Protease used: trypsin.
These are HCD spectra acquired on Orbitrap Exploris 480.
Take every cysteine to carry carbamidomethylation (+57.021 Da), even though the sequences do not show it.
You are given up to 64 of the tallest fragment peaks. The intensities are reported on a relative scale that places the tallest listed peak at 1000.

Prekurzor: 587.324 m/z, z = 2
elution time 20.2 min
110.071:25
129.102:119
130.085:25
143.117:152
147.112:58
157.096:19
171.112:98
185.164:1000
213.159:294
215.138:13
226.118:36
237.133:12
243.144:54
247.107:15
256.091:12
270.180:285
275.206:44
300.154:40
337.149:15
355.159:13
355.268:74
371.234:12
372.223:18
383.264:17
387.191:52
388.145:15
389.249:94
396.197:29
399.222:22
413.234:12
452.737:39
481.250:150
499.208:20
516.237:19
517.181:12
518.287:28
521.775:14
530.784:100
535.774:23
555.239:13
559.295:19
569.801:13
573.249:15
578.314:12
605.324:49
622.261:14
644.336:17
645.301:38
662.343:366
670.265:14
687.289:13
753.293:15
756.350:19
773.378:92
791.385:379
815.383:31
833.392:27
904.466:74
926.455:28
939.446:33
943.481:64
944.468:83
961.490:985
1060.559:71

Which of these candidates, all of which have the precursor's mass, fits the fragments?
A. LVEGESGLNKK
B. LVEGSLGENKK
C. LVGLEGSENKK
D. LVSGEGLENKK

C, sequence LVGLEGSENKK.

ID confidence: 99%
Peaks accounted for:
* 147.112 = y1
* 275.206 = y2
* 389.249 = y3
* 518.287 = y4
* 605.324 = y5
* 662.343 = y6
* 791.385 = y7
* 396.197 = y7++
* 904.466 = y8
* 452.737 = y8++
* 961.490 = y9
* 481.250 = y9++
* 1060.559 = y10
* 530.784 = y10++
* 213.159 = b2
* 270.180 = b3
* 383.264 = b4
* 129.102 = y1-H2O
* 130.085 = y1-NH3
* 372.223 = y3-NH3
* 644.336 = y6-H2O
* 773.378 = y7-H2O
* 387.191 = y7-H2O++
* 943.481 = y9-H2O
* 944.468 = y9-NH3
* 521.775 = y10-H2O++
* 185.164 = a2
* 355.268 = a4
* 578.314 = precursor-H2O++
* 143.117 = internal GL-CO
* 157.096 = internal VG
* 171.112 = internal GL
* 243.144 = internal NK
* 300.154 = internal GLE
* 388.145 = internal GSEN
* 399.222 = internal VGLE